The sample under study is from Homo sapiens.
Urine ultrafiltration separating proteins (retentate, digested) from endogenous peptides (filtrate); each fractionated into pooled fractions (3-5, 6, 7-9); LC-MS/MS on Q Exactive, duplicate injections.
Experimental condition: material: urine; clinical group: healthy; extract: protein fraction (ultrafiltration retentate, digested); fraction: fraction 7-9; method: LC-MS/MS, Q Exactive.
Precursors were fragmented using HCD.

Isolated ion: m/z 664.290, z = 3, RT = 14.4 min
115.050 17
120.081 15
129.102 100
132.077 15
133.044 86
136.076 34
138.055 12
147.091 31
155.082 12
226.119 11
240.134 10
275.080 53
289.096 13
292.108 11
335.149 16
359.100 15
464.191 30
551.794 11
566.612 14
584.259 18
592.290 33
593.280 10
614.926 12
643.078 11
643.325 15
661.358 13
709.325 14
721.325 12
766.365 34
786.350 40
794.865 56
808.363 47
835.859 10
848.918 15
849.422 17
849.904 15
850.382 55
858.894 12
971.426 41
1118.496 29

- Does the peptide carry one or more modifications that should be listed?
  Yes. Mods: carbamidomethylation on C3 and carbamidomethylation on C16.

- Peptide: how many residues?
  Length: 17 residues.

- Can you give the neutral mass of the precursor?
  1989.848 Da, calculated as (m/z − 1.00728) × 3.

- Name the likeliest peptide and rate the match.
  1. GGC(cam)QGNGNKFYSEKEC(cam)R, 0.99

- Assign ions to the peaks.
  - 115.050: b2+
- 120.081: immonium F
- 133.044: immonium C(cam)
- 136.076: immonium Y
- 275.080: b3+
- 289.096: internal C(cam)Q
- 335.149: y2+
- 464.191: y3+
- 592.290: y4+
- 709.325: y11++
- 721.325: y5+
- 786.350: y13-NH3++
- 794.865: y13++
- 808.363: y6+
- 850.382: y14-NH3++
- 858.894: y14++
- 971.426: y7+
- 1118.496: y8+

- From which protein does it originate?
  Protein AMBP (AMBP, P02760), residues 318 to 334.

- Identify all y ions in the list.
  y2, y3, y4, y5, y6, y7, y8, y11, y13 and y14.